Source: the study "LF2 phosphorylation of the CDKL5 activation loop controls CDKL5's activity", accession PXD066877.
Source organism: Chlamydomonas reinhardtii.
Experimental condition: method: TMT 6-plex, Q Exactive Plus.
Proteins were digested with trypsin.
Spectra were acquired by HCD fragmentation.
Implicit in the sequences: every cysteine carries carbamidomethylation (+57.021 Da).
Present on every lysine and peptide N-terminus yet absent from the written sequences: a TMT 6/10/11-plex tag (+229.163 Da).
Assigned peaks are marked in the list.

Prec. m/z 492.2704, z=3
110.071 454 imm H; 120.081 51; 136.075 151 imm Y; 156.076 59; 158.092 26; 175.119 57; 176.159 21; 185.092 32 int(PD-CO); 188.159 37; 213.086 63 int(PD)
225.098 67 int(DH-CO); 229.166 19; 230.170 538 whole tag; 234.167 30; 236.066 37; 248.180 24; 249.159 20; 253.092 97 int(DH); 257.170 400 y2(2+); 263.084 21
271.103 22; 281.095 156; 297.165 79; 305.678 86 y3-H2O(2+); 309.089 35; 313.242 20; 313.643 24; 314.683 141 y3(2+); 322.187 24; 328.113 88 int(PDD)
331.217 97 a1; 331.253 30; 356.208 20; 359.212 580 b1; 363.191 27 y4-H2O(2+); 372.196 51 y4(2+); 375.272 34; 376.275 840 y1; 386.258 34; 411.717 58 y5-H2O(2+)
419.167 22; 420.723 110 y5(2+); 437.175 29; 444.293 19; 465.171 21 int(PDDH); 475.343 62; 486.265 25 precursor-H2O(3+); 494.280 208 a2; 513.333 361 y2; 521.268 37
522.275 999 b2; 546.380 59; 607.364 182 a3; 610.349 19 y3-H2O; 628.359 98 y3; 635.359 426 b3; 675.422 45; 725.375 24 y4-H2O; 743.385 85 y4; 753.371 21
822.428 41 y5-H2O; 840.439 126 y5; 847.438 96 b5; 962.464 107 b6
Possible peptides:
1) EYIPDDHK (99%)
Modifications: only the fixed ones | Calculated mass: 1473.7869 Da | Explained intensity: 85% | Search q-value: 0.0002 | Protein: Uncharacterized protein (CHLRE_10g428664v5, A0A2K3D9P4) | Species: Chlamydomonas reinhardtii | Measured neutral mass: 1473.789 Da